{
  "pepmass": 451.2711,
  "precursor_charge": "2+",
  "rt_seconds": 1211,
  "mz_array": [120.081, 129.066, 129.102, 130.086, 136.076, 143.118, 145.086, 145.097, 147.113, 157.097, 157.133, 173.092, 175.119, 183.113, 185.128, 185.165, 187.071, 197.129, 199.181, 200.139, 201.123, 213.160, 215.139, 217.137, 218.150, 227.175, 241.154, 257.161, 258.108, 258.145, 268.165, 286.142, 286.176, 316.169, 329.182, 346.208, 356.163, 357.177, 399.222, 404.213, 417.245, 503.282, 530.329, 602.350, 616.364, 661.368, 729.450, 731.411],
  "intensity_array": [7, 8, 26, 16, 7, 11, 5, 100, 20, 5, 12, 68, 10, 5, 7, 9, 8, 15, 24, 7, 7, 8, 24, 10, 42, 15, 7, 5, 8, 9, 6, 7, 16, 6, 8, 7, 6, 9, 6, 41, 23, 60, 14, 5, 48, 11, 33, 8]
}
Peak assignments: a2 145.097; b2 173.092; y5 503.282; y6 616.364; y2 218.150; y4 404.213; y7 729.450; y1-H2O 129.102; internal-IL-CO 199.181; y1 147.113; b3 286.176; y1-NH3 130.086; internal-IL 227.175; internal-AI-CO 157.133; internal-VGEA 357.177; internal-LV-CO 185.165; internal-GEA 258.108; y3-H2O 329.182; internal-LV 213.160; internal-GE 187.071; y2-H2O 200.139; y2-NH3 201.123; internal-AI 185.128; b3-H2O 268.165; internal-LVGE 399.222; internal-VG 157.097
Sequences that fit:
  TAILVGEAK (very high)
Chemical formula: C40H72N10O13 | Monoisotopic mass: 900.5280 Da | Error: -0.4 ppm | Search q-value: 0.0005 | Neutral mass: 900.528 Da | Cleavage: one end was not made by the enzyme

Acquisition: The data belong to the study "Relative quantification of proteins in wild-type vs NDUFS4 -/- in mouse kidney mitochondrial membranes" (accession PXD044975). Sampled organism(s): Mus musculus. Sample conditions: material: kidney mitochondrial membranes; genotype: Ndufs4 knockout (-/-); health: Leigh syndrome model; time: age 4-5 weeks. The enzyme used for digestion was trypsin. Instrument: Q Exactive HF, HCD.